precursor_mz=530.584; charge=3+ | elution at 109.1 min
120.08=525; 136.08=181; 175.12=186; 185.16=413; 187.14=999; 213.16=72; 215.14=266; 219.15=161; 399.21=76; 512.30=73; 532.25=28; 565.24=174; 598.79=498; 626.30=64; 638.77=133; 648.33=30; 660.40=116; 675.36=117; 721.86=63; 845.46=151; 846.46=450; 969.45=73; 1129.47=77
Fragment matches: 175.12 y1 +R; 626.30 y5; 969.45 y8 +DDI; 1129.47 y9 +C(cam); 565.24 y9^2+; 638.77 y10^2+ +F; 215.14 b2 +TI; 187.14 a2; 185.16 int(IV-CO); 213.16 int(IV); 120.08 F immonium
Best match: TIVFC(cam)DDINHAER - 0.99
Modified residues: carbamidomethylation on C5 | Molecular formula: C67H104N20O23S | Calculated mass: 1588.7304 Da | Explained intensity: 61% | Bonds covered: 6 of 12 | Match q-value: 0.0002 | Source protein: Type I restriction enzyme EcoAI R protein (hsdR, Q88DS9) | Protein positions: 422-434 | Protein's organism: Pseudomonas putida

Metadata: Sample origin: Pseudomonas putida KT2440. Proteolysis was carried out with trypsin. Acquisition instrument: LTQ Orbitrap XL.